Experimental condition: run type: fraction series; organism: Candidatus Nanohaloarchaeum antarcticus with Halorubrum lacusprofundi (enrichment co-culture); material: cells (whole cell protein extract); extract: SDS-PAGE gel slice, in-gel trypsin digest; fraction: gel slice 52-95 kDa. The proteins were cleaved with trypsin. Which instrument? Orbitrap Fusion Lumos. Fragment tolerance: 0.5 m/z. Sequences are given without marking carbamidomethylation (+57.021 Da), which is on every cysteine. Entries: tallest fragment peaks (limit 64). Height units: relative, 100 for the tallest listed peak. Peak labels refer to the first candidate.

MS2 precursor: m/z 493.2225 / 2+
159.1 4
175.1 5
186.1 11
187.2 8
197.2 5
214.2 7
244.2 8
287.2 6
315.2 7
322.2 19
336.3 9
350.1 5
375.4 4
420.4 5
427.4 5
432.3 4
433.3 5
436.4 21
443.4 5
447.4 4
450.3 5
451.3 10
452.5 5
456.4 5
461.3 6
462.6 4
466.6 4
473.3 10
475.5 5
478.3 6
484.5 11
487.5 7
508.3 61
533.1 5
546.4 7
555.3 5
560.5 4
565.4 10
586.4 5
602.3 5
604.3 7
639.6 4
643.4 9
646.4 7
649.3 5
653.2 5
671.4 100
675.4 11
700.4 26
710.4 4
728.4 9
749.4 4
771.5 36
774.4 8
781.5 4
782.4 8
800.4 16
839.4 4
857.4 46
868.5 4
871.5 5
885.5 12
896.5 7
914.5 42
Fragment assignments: {"175.1": "y1 +R", "322.2": "y2 +F", "451.3": "y3 +E", "508.3": "y4 +G", "671.4": "y5 +Y", "336.3": "y5^2", "800.4": "y6 +E", "857.4": "y7 +G", "914.5": "y8 +G", "186.1": "b3 +AGG", "315.2": "b4 +E", "478.3": "b5 +Y", "433.3": "y3-18", "782.4": "y6-18", "839.4": "y7-18", "896.5": "y8-18", "287.2": "a4", "450.3": "a5", "484.5": "p-18^2"}
Likeliest peptide: AGGEYGEFR
Confidence in the match: 0.99
Not ruled out: none found
Mods: none | Monoisotopic mass: 984.4301 Da | Mass error: +0.3 ppm | Explained intensity: 53% | Bonds covered: 8 of 8 | Precursor neutral mass: 984.430 Da | Order taken from the database: none